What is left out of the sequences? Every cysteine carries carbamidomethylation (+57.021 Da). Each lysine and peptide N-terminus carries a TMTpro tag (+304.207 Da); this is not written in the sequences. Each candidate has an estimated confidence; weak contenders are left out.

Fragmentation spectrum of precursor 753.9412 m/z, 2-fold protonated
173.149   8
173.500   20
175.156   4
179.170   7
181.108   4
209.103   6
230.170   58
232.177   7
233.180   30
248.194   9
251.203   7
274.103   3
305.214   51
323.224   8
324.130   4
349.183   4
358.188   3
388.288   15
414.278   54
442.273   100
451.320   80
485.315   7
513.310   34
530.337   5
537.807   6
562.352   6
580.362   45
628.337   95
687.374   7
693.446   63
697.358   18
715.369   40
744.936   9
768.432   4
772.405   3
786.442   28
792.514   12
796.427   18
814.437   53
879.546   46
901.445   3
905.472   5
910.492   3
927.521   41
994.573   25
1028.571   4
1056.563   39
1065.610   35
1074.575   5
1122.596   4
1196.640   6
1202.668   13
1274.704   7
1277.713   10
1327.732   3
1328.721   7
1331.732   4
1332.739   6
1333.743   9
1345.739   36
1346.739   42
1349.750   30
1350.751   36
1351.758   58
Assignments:
451.320: y1+ +K
580.362: y2+ +E
693.446: y3+ +L
792.514: y4+ +V
879.546: y5+ +S
994.573: y6+ +D
1065.610: y7+ +A
442.273: b1+ +H
513.310: b2+ +A
628.337: b3+ +D
715.369: b4+ +S
358.188: b4++
814.437: b5+ +V
927.521: b6+ +L
1056.563: b7+ +E
562.352: y2-H2O+
697.358: b4-H2O+
349.183: b4-H2O++
796.427: b5-H2O+
414.278: a1+
485.315: a2+
687.374: a4+
786.442: a5+
1028.571: a7+
744.936: p-H2O++
274.103: int. ADS
305.214: cleaved tag
Ranking:
* HADSVLEK - near certain, 99%
PTMs: only the fixed ones; Monoisotopic mass: 1505.8699 Da; Precursor error: -1.4 ppm; Explained intensity: 65%; Backbone bonds with an ion: 7 of 7; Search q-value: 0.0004; Source protein: Inositol 1,4,5-trisphosphate-gated calcium channel ITPR1 (Itpr1, P29994); Residues: 1470-1477; Species: Rattus norvegicus; Order taken from the database: none

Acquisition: The biological source of the sample is Rattus norvegicus. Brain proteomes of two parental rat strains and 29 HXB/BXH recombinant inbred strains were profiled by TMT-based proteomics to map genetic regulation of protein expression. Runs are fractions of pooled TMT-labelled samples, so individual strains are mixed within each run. Sample details: material: whole brain. Cleaved with trypsin. Measured on Orbitrap Fusion (HCD).